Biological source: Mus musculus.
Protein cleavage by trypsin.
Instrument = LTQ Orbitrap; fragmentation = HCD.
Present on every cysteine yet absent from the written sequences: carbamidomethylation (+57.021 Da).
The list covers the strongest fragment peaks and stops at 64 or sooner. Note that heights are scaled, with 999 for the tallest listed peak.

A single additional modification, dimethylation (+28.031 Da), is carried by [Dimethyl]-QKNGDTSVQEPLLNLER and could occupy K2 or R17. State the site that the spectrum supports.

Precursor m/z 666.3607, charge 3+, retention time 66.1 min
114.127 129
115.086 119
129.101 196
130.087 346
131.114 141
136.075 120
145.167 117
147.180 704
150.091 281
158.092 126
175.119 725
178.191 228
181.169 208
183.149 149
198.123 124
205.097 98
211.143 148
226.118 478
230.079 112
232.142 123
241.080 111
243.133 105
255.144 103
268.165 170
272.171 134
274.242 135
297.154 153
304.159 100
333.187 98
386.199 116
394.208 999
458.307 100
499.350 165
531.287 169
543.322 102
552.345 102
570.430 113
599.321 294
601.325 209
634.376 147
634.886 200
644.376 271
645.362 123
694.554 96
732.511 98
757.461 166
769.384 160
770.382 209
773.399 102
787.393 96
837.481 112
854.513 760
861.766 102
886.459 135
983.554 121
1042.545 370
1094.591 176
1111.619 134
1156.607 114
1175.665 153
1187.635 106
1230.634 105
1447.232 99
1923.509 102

Modification site K2, peptide [Dimethyl]-QK[Dimethyl]NGDTSVQEPLLNLER. There is a fit between y1 at 175.119, b7²⁺ at 394.208 and y7 at 854.513 and K2, and none between y1 at 175.119, b7²⁺ at 394.208 and y7 at 854.513 and R17.

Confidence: 90%
Identified fragments:
* 129.10 = a1
* 158.09 = y1-NH3
* 175.12 = y1
* 304.16 = y2
* 394.21 = b7²⁺
* 531.29 = y4
* 599.32 = b5
* 644.38 = y5
* 757.46 = y6
* 769.38 = b7-H2O
* 770.38 = b7-NH3
* 787.39 = b7
* 837.48 = y7-NH3
* 854.51 = y7
* 886.46 = b8
* 983.55 = y8
* 1094.59 = y9-NH3
* 1111.62 = y9